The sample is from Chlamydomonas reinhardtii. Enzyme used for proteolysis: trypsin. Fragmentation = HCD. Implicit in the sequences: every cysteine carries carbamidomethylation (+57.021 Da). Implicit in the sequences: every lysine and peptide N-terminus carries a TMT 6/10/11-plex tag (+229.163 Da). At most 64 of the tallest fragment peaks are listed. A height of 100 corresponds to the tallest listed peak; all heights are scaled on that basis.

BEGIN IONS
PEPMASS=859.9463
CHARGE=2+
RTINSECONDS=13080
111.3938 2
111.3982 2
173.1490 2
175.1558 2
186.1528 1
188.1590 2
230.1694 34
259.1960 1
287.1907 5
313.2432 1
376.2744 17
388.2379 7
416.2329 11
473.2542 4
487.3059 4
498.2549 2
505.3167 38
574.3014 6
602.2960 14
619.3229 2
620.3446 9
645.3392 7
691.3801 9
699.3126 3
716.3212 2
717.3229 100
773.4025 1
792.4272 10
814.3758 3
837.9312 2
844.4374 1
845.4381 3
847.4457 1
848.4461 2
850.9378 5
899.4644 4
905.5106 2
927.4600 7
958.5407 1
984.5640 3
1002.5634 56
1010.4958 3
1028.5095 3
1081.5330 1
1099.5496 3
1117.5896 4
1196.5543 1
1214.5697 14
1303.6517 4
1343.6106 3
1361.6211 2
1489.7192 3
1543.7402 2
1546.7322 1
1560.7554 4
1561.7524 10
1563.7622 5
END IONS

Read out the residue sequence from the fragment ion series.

Given a precursor m/z of 859.9463 and a charge of 2+, the neutral mass equals 1717.878 Da.

From a start of water plus a proton (19.018), the y ions read from the C-terminal end:
y1 376.2744: +357.2566 = K(+229.16)
y2 505.3167: +129.0423 = E
y3 620.3446: +115.0279 = D
y4 691.3801: +71.0355 = A
y5 792.4272: +101.0471 = T
y6 905.5106: +113.0834 = L/I
y7 1002.5634: +97.0528 = P
y8 1117.5896: +115.0262 = D
y 1303.6517: +186.0621 = a gap that may be W, or A + D, or E + G (this step gives no order)
Subtracting the last y ion from MH+: 415.23 = a gap that may be W, or A + D, or E + G, after taking off the terminal +229.16 (this step gives no order)

b series, N-terminal end first, starting from the mass of a proton (1.007):
b1 287.1907: +286.1834 = G with the terminal +229.16
b2 416.2329: +129.0422 = E
b3 473.2542: +57.0213 = G
b4 602.2960: +129.0418 = E
b5 717.3229: +115.0269 = D
b6 814.3758: +97.0529 = P
b7 927.4600: +113.0842 = L/I
b8 1028.5095: +101.0495 = T
b9 1099.5496: +71.0401 = A
b10 1214.5697: +115.0201 = D
b11 1343.6106: +129.0409 = E
MH+ minus water minus the last b ion: 357.26 = K(+229.16)

Matched peptide: GEGEDPLTADEK. Calculated mass: 1717.878 Da. Telling L from I takes more than these masses.

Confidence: very strong
What each peak is:
| m/z | ion |
|---|---|
| 230.1694 | intact tag |
| 259.1960 | a(1) |
| 287.1907 | b(1) |
| 376.2744 | y(1) |
| 388.2379 | a(2) |
| 416.2329 | b(2) |
| 473.2542 | b(3) |
| 487.3059 | y(2)-H2O |
| 498.2549 | internal PLTAD |
| 505.3167 | y(2) |
| 574.3014 | a(4) |
| 602.2960 | b(4) |
| 620.3446 | y(3) |
| 691.3801 | y(4) |
| 699.3126 | b(5)-H2O |
| 717.3229 | b(5) |
| 792.4272 | y(5) |
| 814.3758 | b(6) |
| 850.9378 | precursor-H2O 2+ |
| 899.4644 | a(7) |
| 905.5106 | y(6) |
| 927.4600 | b(7) |
| 1002.5634 | y(7) |
| 1010.4958 | b(8)-H2O |
| 1028.5095 | b(8) |
| 1081.5330 | b(9)-H2O |
| 1099.5496 | b(9) |
| 1117.5896 | y(8) |
| 1196.5543 | b(10)-H2O |
| 1214.5697 | b(10) |
| 1303.6517 | y(10) |
| 1343.6106 | b(11) |